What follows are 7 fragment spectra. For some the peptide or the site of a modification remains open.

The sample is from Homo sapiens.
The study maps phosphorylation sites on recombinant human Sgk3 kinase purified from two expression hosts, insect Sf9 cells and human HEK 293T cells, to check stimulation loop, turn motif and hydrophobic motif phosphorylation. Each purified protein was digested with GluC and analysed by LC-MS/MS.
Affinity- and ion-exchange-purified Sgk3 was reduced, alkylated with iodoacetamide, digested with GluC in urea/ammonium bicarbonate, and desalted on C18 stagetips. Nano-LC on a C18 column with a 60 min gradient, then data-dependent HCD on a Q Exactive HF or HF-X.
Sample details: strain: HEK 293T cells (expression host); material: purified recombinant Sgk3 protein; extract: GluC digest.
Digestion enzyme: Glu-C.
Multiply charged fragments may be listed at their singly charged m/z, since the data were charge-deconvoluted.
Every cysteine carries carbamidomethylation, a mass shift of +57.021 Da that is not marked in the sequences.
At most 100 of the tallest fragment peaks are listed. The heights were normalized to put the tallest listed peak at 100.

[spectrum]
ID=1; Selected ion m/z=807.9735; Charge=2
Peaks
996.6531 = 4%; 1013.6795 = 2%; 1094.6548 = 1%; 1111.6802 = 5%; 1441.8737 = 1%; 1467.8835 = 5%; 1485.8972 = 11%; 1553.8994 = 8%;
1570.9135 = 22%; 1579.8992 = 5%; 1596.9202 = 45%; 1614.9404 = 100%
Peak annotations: b8 996.6531, b9 +D 1111.6802, b13 1467.8835, b9-NH3 1094.6548, precursor 1614.9404
Peptide: KATRKRVRDALTAE 60%

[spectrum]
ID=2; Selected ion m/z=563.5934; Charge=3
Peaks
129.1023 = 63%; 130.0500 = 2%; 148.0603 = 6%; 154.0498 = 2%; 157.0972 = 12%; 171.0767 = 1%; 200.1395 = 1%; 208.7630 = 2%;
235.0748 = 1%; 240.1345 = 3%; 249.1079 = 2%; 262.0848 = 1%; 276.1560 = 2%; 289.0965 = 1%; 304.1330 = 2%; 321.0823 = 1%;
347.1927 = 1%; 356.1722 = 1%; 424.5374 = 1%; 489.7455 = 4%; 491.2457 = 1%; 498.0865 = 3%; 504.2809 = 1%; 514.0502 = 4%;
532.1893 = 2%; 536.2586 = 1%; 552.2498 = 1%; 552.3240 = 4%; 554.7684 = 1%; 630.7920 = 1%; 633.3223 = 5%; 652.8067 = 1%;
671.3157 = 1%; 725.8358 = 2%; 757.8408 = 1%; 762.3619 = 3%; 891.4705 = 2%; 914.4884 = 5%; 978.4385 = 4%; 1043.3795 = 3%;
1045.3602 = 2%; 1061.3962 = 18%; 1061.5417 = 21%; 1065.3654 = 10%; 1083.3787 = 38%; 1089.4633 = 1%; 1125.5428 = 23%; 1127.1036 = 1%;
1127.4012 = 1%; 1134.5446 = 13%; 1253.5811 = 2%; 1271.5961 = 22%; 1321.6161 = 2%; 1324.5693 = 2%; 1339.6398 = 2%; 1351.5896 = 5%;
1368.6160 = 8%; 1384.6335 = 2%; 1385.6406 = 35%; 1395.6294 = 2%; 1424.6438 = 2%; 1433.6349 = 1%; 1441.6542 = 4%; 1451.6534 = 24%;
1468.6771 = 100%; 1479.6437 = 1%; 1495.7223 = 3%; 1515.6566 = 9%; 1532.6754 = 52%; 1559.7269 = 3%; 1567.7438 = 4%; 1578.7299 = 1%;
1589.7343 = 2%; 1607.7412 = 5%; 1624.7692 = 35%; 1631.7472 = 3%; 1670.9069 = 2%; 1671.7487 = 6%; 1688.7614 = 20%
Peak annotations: y1 +E 148.0603, y2 +T 249.1079, y4 +RV 504.2809, y5 +E 633.3223, y6 +E 762.3619, y8 +SE 978.4385, y9 +R 1134.5446, y10 +H 1271.5961, y11 +N 1385.6406, y12 +M[+15.9949] 1532.6754, y13 +V 1631.7472, b2 +GV 157.0972, b3 +M[+15.9949] 304.1330, b6++ +NHR 356.1722, y1-H2O 130.0500, y10-H2O 1253.5811, y11-NH3 1368.6160, y12-CH4SO 1468.6771, y12-NH3 1515.6566, y12-H2O++ 757.8408, y13-CH4SO 1567.7438, b3-CH4SO 240.1345, b11-NH3 1324.5693, a2 129.1023, precursor 1688.7614
Peptide: GVM[+15.9949]NHRSEEERVTE 99%
Monoisotopic mass: 1687.7584 Da | Error: -0.0 ppm | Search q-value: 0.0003 | Source protein: Radixin (RDX, P35241) | Location: 504-517 | Taxon: Homo sapiens

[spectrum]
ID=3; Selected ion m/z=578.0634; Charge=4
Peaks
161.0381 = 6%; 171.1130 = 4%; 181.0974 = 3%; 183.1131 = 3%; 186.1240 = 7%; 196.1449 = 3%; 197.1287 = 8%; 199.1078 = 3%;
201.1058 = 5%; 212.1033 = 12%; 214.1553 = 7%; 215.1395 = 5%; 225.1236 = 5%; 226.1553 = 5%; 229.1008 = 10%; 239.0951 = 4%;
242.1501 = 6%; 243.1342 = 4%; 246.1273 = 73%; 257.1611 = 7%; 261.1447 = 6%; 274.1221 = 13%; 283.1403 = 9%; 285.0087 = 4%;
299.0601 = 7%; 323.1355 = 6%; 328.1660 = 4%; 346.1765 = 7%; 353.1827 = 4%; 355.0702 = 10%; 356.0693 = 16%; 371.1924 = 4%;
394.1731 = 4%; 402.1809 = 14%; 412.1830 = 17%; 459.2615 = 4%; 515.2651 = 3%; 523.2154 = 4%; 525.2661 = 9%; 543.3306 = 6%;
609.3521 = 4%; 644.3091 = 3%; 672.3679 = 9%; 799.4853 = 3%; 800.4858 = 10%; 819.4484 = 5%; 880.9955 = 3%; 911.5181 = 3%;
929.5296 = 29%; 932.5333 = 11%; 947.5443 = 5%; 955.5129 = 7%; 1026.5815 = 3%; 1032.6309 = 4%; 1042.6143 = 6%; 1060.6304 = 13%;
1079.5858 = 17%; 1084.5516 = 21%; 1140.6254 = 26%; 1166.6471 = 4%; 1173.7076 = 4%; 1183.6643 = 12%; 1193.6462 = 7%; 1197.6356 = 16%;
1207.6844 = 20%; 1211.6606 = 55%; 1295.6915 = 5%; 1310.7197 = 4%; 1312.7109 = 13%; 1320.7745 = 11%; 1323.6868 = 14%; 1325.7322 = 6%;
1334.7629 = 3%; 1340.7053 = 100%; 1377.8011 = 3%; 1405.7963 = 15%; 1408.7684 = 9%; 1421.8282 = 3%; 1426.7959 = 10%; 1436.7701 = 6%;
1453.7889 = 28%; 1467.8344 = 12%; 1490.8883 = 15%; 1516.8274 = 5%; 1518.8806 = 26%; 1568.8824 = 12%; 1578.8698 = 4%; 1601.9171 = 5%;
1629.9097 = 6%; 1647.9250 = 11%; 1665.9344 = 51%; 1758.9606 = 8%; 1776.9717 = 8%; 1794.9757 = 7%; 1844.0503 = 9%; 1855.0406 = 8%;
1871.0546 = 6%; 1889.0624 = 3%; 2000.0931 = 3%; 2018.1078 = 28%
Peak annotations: y2 +LE 261.1447, y10 1079.5858, y11 +K 1207.6844, y12 +I 1320.7745, y13 +F 1467.8344, y14 +T 1568.8824, y15 +P 1665.9344, y16 +E 1794.9757, b2 +CI 274.1221, b3 +Q 402.1809, b4 +L 515.2651, b5 +E 644.3091, y2-H2O 243.1342, y15-H2O 1647.9250, y16-H2O 1776.9717, y18-H2O 2018.1078, b9-H2O 1084.5516, a2 246.1273, int. PTF-H2O 328.1660, int. PTF 346.1765, int. QLE-H2O 353.1827, int. QLE 371.1924, int. PTFI 459.2615
Peptide: CIQLEPTFIKGYTRKAAALE 99%
Monoisotopic mass: 2308.2249 Da | Error: -0.2 ppm | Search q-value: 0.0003 | Source protein: Stress-induced-phosphoprotein 1 (STIP1, P31948) | Location: 420-439 | Taxon: Homo sapiens

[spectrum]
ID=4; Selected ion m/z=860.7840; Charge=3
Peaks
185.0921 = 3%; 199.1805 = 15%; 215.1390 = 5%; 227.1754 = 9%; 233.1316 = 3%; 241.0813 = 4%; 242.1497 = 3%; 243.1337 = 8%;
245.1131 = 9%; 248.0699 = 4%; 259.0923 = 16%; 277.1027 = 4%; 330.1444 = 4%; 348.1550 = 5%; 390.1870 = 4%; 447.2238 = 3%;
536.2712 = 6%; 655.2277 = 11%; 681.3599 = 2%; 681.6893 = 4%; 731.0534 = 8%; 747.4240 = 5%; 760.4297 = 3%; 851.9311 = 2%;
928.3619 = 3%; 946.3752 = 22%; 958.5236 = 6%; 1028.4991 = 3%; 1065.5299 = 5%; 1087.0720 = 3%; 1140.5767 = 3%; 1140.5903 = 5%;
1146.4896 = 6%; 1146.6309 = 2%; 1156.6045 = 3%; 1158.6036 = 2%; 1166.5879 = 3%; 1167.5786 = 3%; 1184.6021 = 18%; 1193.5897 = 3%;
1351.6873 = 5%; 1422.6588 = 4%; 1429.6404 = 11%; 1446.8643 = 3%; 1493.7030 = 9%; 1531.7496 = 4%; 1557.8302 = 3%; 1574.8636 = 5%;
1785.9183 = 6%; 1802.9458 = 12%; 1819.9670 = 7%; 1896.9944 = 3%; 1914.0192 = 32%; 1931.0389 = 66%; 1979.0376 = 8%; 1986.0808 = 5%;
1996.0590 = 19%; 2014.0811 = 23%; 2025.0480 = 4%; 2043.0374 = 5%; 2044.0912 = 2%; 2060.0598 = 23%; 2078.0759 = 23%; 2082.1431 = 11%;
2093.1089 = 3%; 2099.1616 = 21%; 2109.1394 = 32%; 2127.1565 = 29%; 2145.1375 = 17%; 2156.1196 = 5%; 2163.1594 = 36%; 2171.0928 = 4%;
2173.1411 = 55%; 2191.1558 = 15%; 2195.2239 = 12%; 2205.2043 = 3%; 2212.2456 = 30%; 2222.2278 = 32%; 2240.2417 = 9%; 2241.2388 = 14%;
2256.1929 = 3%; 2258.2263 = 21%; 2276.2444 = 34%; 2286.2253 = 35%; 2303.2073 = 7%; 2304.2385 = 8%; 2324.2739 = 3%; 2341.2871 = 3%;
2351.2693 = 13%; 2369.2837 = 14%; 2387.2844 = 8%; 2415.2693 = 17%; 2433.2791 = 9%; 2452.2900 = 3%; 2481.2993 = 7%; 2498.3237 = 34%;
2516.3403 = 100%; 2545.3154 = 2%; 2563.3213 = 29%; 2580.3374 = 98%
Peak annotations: y2 +EE 277.1027, y3 +I 390.1870, y20++ 1146.6309, y21 +C 2452.2900, b10 1158.6036, b13 +FIR 1574.8636, b16 +GGN 1802.9458, b17 +K 1931.0389, b18 +M[+15.9949] 2078.0759, b19 +I 2191.1558, b20 +I 2304.2385, b21 +E 2433.2791, y2-H2O 259.0923, b9-NH3 1028.4991, b10-H2O 1140.5903, b13-NH3 1557.8302, b16-NH3 1785.9183, b17-NH3 1914.0192, b18-CH4SO 2014.0811, b18-H2O 2060.0598, b19-CH4SO 2127.1565, b19-H2O 2173.1411, b19-H2O++ 1087.0720, b20-CH4SO 2240.2417, b20-H2O 2286.2253, b21-CH4SO 2369.2837, b21-H2O 2415.2693, a19 2163.1594, a20 2276.2444, precursor 2580.3374, b20-CH4SO 13C 2241.2388
Peptide: QCKNSRAVTIFIRGGNKM[+15.9949]IIEE 90%
Monoisotopic mass: 2579.3312 Da | Error: -0.4 ppm | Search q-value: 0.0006 | Source protein: T-complex protein 1 subunit epsilon (CCT5, P48643) | Location: 376-397 | Taxon: Homo sapiens

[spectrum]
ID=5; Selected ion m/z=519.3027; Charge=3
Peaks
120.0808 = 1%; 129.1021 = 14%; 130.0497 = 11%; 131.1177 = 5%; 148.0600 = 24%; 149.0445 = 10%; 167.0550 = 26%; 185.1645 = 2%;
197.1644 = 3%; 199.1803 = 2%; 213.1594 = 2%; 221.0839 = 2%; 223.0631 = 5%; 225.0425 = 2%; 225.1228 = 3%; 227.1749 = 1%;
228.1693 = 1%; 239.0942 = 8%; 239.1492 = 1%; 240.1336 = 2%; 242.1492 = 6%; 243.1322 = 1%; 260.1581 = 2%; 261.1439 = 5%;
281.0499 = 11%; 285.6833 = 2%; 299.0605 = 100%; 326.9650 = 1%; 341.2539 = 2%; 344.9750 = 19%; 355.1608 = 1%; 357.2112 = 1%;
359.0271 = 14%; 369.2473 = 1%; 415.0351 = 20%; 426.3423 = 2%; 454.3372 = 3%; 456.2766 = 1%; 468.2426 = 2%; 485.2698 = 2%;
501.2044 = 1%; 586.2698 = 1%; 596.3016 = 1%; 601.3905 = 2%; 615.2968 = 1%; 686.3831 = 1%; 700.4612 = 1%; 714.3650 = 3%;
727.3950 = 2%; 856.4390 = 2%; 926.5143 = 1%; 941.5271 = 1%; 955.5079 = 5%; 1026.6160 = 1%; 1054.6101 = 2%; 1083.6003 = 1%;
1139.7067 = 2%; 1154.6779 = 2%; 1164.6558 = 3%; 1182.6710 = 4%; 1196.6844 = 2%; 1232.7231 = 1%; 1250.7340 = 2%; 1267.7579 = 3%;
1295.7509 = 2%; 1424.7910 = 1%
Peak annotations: y1 +E 148.0600, y2 +L 261.1439, y5 +KVL 601.3905, y6 +V 700.4612, b2 +LQ 242.1492, b4 +KD 485.2698, b6 +LE 727.3950, b7 +E 856.4390, b8 +V 955.5079, b9 +K 1083.6003, b10 +V 1182.6710, b11 +L 1295.7509, y1-H2O 130.0497, y2-H2O 243.1322, y9-NH3 1054.6101, y12-H2O 1424.7910, b2-NH3 225.1228, b4-NH3 468.2426, b10-H2O 1164.6558, a10 1154.6779, a11 1267.7579, int. KVL 341.2539, int. KDL 357.2112, int. KVLL 454.3372
Peptide: LQKDLEEVKVLLE 99%
Monoisotopic mass: 1554.8869 Da | Error: -0.4 ppm | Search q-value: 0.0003 | Source protein: Calcyclin-binding protein (CACYBP, Q9HB71) | Location: 6-18 | Taxon: Homo sapiens

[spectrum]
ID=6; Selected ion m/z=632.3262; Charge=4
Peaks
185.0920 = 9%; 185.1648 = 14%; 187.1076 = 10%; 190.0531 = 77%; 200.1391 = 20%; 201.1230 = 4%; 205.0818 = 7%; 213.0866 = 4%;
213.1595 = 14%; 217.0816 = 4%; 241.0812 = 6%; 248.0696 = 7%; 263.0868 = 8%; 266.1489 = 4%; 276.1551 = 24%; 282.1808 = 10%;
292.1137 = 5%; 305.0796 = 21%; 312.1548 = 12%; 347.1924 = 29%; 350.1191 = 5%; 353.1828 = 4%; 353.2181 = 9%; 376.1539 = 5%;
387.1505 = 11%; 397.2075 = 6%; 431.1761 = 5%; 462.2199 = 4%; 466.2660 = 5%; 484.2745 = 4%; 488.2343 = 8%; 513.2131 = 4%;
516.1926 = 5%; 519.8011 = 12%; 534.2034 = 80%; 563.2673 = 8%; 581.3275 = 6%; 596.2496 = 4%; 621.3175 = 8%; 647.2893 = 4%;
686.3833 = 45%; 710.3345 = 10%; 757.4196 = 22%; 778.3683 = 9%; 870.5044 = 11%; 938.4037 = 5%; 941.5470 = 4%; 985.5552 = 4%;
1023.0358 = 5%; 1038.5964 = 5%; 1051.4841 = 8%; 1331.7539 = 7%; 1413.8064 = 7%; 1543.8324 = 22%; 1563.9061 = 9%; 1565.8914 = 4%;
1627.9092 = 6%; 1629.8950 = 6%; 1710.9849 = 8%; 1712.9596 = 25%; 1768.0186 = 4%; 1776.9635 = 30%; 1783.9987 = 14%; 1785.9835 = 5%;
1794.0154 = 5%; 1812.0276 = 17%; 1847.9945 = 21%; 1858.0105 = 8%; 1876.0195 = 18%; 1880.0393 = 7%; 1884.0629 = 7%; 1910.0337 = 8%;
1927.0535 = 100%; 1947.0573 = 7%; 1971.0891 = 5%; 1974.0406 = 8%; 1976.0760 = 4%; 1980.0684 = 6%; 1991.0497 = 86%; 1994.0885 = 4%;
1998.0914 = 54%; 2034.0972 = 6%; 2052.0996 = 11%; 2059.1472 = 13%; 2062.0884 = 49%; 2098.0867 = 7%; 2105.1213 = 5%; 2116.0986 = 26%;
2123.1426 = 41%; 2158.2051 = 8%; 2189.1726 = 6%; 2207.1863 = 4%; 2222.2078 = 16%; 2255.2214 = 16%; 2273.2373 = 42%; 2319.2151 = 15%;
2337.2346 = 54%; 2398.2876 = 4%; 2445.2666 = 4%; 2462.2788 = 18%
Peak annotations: y2 +KE 276.1551, y3 +A 347.1924, y4 +D 462.2199, y5 +T 563.2673, y6 +F 710.3345, y16 1976.0760, y17 +F 2123.1426, y18 +V 2222.2078, y19 +D 2337.2346, b1 +[+42.0106]-M[+15.9949] 190.0531, b2 +D 305.0796, y17-CH4SO 2059.1472, y17-H2O 2105.1213, y18-CH4SO 2158.2051, y19-CH4SO 2273.2373, y19-H2O 2319.2151, b2-CH4SO 241.0812, b17-CH4SO 2116.0986, a3 376.1539
Peptide: [+42.0106]-M[+15.9949]DVFLM[+15.9949]IRRHKTTIFTDAKE 90%
Monoisotopic mass: 2525.2771 Da | Error: -0.5 ppm | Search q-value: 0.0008 | Source protein: Elongin-B (ELOB, Q15370) | Location: 1-20 | Taxon: Homo sapiens

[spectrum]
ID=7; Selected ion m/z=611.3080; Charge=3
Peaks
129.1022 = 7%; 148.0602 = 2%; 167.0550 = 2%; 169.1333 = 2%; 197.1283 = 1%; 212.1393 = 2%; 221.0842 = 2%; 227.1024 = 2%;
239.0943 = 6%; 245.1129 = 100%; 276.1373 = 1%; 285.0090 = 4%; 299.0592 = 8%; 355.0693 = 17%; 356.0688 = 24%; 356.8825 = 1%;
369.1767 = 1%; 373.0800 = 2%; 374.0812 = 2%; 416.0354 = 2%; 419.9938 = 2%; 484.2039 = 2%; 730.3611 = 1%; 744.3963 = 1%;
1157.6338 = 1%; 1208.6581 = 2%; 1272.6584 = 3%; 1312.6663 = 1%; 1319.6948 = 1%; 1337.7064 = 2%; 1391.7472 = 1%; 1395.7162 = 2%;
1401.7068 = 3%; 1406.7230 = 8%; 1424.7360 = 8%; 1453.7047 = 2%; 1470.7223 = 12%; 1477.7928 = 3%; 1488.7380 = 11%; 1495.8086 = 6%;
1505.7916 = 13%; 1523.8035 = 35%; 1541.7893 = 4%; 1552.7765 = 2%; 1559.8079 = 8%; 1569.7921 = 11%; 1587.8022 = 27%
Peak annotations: y1 +E 148.0602, y2 +P 245.1129, b2 +KM[+15.9949] 276.1373, b10 1157.6338, b11 +D 1272.6584, b12 +E 1401.7068, b13 +S 1488.7380, b14 +V 1587.8022, y2-H2O 227.1024, b2-CH4SO 212.1393, b11-CH4SO 1208.6581, b12-CH4SO 1337.7064, b13-CH4SO 1424.7360, b13-H2O 1470.7223, b14-CH4SO 1523.8035, b14-H2O 1569.7921, a14 1559.8079, int. PV-CO 169.1333, int. PV 197.1283, int. PVGD 369.1767, int. PVGDD 484.2039
Peptide: KM[+15.9949]KKKEPVGDDESVPE 90%
Monoisotopic mass: 1830.9033 Da | Error: -0.6 ppm | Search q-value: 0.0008 | Source protein: Serine--tRNA ligase, cytoplasmic (SARS1, P49591) | Location: 67-82 | Taxon: Homo sapiens